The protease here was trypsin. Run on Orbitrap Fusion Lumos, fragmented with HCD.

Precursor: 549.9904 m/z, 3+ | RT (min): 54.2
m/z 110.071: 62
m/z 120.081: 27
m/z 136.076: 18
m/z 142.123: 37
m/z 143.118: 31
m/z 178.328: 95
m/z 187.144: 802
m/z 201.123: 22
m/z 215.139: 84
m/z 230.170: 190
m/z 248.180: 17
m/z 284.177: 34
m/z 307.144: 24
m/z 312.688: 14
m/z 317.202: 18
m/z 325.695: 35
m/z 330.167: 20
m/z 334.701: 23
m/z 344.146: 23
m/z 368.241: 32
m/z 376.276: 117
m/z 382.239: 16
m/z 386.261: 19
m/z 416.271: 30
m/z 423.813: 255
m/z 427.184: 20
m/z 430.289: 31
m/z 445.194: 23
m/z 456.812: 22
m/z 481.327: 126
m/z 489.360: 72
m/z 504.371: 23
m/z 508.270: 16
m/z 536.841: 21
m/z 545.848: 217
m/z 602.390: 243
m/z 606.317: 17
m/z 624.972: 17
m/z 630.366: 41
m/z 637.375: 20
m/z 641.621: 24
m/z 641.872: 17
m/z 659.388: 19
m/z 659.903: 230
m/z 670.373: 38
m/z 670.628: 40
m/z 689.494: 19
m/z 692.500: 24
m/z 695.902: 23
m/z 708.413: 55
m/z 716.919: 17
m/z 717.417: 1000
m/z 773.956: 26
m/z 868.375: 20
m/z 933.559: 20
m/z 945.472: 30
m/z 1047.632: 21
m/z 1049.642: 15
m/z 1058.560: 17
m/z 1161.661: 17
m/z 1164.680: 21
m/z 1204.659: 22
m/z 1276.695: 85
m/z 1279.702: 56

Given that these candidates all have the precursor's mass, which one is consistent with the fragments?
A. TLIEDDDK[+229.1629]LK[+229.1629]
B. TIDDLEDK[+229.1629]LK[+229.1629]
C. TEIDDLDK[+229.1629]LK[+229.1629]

TIDDLEDK[+229.1629]LK[+229.1629], choice B.

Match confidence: high, 99%
Ion assignments: y1 at 376.276 | y2 at 489.360 | y3++ at 423.813 | y4++ at 481.327 | y5++ at 545.848 | y6++ at 602.390 | y7++ at 659.903 | y8++ at 717.417 | y9++ at 773.956 | b2 at 215.139 | b3 at 330.167 | b4 at 445.194 | y5-H2O++ at 536.841 | y8-H2O++ at 708.413 | b4-H2O at 427.184 | a2 at 187.144 | internal-IDD at 344.146 | intact tag at 230.170